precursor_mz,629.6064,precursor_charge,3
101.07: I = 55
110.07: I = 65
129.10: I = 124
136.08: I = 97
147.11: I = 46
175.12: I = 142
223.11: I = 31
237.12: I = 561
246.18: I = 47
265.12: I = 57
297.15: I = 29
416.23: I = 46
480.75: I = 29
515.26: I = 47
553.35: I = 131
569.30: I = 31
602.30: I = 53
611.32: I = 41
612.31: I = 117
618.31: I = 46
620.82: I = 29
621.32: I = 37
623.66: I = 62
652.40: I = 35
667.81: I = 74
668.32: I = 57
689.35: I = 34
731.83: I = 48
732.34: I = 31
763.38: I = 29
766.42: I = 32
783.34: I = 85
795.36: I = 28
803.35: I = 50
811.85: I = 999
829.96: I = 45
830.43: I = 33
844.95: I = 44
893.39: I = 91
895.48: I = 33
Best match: TYGCQMNERDSEQVAR
Assignment confidence: 90%
PTMs: none | Share of listed intensity explained: 63% | Backbone bonds with an ion: 8 of 15 | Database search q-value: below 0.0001 | Taxon: Akkermansia muciniphila | Measured neutral mass: 1885.797 Da | Order not shown by the fragments: M6-E8, R9-D10, S11-A15
Explained peaks:
  175.12 y1
  689.35 y6
  480.75 y8 2+
  667.81 y11 2+
  731.83 y12 2+
  783.34 y13 2+
  811.85 y14 2+
  893.39 y15 2+
  265.12 b2
  803.35 y14-NH3 2+
  237.12 a2
  101.07 immonium Q
  136.08 immonium Y

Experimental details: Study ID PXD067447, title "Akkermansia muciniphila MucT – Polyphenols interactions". Sample: Akkermansia muciniphila ATCC BAA-835. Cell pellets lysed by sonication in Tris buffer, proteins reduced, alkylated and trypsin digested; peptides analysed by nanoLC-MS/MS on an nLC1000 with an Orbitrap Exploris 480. Sample details: strain: MucT (ATCC BAA-835); material: cells; medium: basal medium; treatment: vehicle control; time: 21 h. Enzymatic digestion was performed using trypsin. Measured on Orbitrap Exploris 480 (HCD).